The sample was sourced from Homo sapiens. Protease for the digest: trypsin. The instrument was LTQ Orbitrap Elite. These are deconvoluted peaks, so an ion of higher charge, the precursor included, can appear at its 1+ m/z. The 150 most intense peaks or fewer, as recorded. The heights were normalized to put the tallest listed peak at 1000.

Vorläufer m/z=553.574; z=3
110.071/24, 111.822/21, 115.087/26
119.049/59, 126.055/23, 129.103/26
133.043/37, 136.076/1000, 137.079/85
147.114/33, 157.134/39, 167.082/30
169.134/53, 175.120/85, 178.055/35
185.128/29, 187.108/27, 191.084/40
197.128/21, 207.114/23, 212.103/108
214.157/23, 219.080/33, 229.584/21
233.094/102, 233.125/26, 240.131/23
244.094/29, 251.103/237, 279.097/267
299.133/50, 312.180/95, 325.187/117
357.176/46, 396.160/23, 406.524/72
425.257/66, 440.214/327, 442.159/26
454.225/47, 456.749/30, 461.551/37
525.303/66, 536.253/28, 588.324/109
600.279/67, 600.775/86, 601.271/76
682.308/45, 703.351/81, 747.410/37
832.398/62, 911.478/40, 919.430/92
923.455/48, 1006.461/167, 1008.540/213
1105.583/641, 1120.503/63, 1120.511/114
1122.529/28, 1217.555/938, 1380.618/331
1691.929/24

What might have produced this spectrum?
#1 YDYPNSSEDYIHR 99%

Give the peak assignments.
[(175.120, "y1+"), (312.180, "y2+"), (425.257, "y3+"), (588.324, "y4+"), (703.351, "y5+"), (832.398, "y6+"), (919.430, "y7+"), (1006.461, "y8+"), (1120.503, "y9+"), (1217.555, "y10+"), (406.524, "y10+++"), (1380.618, "y11+"), (279.097, "b2+"), (442.159, "b3+"), (600.279, "y10-H2O++"), (600.775, "y10-NH3++"), (682.308, "y11-NH3++"), (251.103, "a2+"), (212.103, "internal-PN"), (299.133, "internal-PNS"), (110.071, "imm(H)"), (136.076, "imm(Y)"), (137.079, "imm(Y) isotope")]